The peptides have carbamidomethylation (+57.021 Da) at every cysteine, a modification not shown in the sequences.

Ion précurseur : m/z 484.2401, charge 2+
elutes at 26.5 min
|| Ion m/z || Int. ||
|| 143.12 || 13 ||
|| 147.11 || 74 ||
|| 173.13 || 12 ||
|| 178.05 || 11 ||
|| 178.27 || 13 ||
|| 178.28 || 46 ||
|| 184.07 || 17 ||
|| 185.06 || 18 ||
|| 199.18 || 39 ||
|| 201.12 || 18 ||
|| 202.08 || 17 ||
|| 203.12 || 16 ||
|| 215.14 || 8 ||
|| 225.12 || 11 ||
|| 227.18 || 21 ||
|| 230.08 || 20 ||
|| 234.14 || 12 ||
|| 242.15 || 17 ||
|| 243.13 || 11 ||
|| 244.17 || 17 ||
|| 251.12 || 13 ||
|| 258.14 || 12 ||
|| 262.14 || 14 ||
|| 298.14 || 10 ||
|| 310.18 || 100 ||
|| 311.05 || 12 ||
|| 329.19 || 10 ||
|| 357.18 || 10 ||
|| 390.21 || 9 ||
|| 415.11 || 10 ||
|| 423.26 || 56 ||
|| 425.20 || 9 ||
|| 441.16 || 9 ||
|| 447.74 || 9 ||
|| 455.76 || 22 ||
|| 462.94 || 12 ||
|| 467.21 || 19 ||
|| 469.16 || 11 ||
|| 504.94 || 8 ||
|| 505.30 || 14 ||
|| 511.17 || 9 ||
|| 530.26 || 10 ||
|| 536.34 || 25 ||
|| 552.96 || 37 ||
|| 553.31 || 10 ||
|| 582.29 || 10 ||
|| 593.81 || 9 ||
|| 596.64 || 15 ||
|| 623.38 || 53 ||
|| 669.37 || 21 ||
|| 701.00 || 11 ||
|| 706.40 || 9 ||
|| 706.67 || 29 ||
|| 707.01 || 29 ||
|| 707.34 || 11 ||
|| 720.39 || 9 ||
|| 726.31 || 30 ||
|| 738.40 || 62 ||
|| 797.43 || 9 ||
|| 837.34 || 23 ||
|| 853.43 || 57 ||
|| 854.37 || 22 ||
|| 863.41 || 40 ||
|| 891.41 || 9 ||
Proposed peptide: NDDSLLYK (firm)
Modified residues: none
Formula: C42H66N10O16
Monoisotopic mass: 966.4658 Da
Precursor mass error: -0.2 ppm
Matched intensity: 36%
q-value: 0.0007
Order not fixed by the main ion series: none
Fragment matches:
- y1, 147.11
- a2, 202.08
- b2, 230.08
- y2, 310.18
- b4-NH3, 415.11
- y3, 423.26
- y4, 536.34
- y5, 623.38
- y6-H2O, 720.39
- y6, 738.40
- y7, 853.43
Likely interfering peptide: IQDWYDK [z=2] - b2 242.15, y2 262.14, b3 357.18, y3 425.20, y5 726.31, y6 854.37

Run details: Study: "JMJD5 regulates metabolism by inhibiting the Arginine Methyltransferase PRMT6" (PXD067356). The study covers Homo sapiens and Mus musculus. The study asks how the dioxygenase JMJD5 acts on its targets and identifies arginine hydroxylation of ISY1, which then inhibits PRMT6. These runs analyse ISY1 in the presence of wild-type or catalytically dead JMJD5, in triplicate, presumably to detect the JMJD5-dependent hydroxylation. Digestion: trypsin. How were the spectra acquired? On Orbitrap Fusion Lumos, using HCD.